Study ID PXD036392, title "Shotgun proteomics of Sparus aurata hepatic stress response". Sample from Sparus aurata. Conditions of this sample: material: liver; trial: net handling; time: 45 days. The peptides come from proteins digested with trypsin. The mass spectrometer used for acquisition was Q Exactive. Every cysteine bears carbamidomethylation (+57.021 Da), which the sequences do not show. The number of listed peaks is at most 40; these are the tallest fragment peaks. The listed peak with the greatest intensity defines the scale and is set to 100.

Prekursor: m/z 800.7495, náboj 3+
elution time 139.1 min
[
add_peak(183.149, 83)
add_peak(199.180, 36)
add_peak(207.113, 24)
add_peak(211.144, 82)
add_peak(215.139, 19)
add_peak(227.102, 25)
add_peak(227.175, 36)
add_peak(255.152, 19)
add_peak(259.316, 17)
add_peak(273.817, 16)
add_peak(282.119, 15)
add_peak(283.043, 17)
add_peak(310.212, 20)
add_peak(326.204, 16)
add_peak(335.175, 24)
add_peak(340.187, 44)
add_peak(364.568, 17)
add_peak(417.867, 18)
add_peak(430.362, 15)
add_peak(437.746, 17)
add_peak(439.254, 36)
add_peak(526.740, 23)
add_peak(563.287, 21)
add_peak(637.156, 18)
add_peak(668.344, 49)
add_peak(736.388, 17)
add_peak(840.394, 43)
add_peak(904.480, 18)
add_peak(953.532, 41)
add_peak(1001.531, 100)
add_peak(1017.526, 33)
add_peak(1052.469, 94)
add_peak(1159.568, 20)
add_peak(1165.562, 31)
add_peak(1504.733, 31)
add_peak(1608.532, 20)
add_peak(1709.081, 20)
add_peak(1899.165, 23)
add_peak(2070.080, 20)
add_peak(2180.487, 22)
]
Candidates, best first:
1) LLSDGHLM[Oxidation]FQQIPLVEIDGMK (0.90)
Modifications: oxidation on M8
Theoretical neutral mass: 2399.2229 Da
Explained intensity: 24%
Backbone bonds with an ion: 5 of 20
Source protein: Glutathione S-transferase (LOC115596412, A0A671YM61)
Observed mass: 2399.227 Da
Ions assigned: 199.180 (a2); 227.175 (b2); 310.212 (PLV internal); 335.175 (y3); 439.254 (PLVE internal); 563.287 (y5); 904.480 (y8); 1001.531 (y9)